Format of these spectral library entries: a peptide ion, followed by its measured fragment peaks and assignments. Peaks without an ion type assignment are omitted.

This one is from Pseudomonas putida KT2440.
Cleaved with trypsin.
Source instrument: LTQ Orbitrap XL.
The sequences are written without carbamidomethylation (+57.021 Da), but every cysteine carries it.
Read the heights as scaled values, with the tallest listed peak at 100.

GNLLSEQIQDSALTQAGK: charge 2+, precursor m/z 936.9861
> (1475.727 61) <y14>
> (1388.699 11) <y13>
> (1259.650 18) <y12>
> (1131.598 41) <y11>
> (1018.513 49) <y10>
> (890.458 25) <y9>
> (775.427 15) <y8>
> (504.276 34) <y5>
> (403.229 9) <y4>
> (285.155 100) <b3>
> (275.171 23) <y3>
> (257.160 14) <a3>
> (204.134 11) <y2>
> (172.071 57) <b2>
Confidence in the match: 0.99

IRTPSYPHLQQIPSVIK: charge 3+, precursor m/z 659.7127
> (912.551 5) <y8>
> (850.963 10) <b15-17(2+)>
> (809.945 5) <b14(2+)>
> (801.431 11) <b14-17(2+)>
> (800.927 6) <b14-18(2+)>
> (718.388 100) <b6>
> (717.896 55) <b12(2+)>
> (661.352 54) <b11(2+)>
> (597.321 12) <b10(2+)>
> (543.345 21) <y5>
> (476.752 42) <b8(2+)>
> (260.196 20) <y2>
> (147.112 24) <y1>
Confidence in the match: 0.99